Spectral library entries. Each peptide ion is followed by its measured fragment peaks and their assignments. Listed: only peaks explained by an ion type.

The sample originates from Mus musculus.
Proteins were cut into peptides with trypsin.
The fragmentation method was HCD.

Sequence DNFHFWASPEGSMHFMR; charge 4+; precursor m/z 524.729
(120.080 36) "immonium F"
(159.092 23) "immonium W"
(175.120 20) "y1"
(199.108 26) "int(PE-CO)"
(227.102 21) "int(PE)"
(257.139 15) "int(FH-CO)"
(285.135 28) "int(FH)"
(306.158 30) "y2"
(364.497 25) "y9^3"
(433.197 23) "y7^2"
(453.229 58) "y3"
(488.714 29) "y8-H2O^2"
(497.718 17) "y8^2"
(514.208 37) "b4"
(546.244 39) "y9^2"
(590.284 49) "y4"
(661.276 31) "b5"
(721.327 17) "y5"
(808.361 21) "y6"
(847.364 19) "b6"
(865.384 100) "y7"
(918.393 23) "b7"
(976.429 18) "y8-H2O"
(994.411 59) "y8"
(1091.474 14) "y9"
(1092.471 19) "y9 iso1"
Confidence: secure, 99%

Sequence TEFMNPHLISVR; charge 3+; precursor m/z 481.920
(120.081 85) "immonium F"
(175.119 35) "y1"
(203.102 76) "a2"
(231.098 27) "b2"
(361.218 21) "y3"
(362.727 40) "y6^2"
(474.306 40) "y4"
(587.391 84) "y5"
(724.447 32) "y6"
(821.499 100) "y7"
(935.539 47) "y8"
Confidence: secure, 99%

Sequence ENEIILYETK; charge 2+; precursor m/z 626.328
(129.102 15) "y1-H2O"
(136.076 8) "immonium Y"
(226.082 36) "b2-H2O"
(244.093 24) "b2"
(248.160 54) "y2"
(355.125 41) "b3-H2O"
(359.192 24) "y3-H2O"
(373.136 25) "b3"
(377.205 20) "y3"
(468.211 24) "b4-H2O"
(540.267 61) "y4"
(653.355 55) "y5"
(766.439 100) "y6"
(879.529 39) "y7"
(1008.568 20) "y8"
Confidence: secure, 99%